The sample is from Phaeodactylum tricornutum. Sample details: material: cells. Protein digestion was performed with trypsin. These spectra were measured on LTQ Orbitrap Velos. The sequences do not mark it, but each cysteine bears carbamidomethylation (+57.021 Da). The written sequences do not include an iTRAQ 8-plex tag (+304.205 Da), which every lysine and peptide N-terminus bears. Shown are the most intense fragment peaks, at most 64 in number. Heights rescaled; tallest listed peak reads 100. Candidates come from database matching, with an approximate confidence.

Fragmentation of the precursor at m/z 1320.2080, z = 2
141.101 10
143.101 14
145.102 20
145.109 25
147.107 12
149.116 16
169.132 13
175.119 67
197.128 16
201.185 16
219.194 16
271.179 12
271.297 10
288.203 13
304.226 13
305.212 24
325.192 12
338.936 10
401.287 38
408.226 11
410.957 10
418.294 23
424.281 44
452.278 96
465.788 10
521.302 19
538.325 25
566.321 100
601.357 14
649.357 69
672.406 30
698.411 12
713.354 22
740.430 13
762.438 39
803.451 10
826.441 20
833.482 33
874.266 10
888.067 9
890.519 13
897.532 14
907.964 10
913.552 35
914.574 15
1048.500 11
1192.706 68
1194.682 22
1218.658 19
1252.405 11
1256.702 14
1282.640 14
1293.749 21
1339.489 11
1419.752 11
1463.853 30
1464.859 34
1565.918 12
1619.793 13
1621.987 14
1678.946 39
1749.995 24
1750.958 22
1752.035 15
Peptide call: FNM[Oxidation]LAGGTGITPVM[Oxidation]QIAAEILR
Est. probability: 0.99
Mods: oxidation on M3 and oxidation on M14 | Monoisotopic mass: 2638.4129 Da | Precursor error: -4.4 ppm | Bonds covered: 11 of 21 | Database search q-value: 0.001 | Protein's organism: Phaeodactylum tricornutum | Measured neutral mass: 2638.401 Da
Fragment matches: 566.321: b2, 452.278: b1, 649.357: b3-CH4SO, 1192.706: y11-CH4SO, 175.119: y1, 424.281: a1, 1678.946: y17-CH4SO, 401.287: y3, 913.552: y8, 1464.859: y14-CH4SO 13C, 833.482: b5-CH4SO, 672.406: y6, 1463.853: y14-CH4SO, 538.325: a2, 305.212: intact tag, 1749.995: y18-CH4SO, 713.354: b3, 1293.749: y12-CH4SO, 826.441: b4, 601.357: y5, 1256.702: y11, 288.203: y2, 271.179: y2-NH3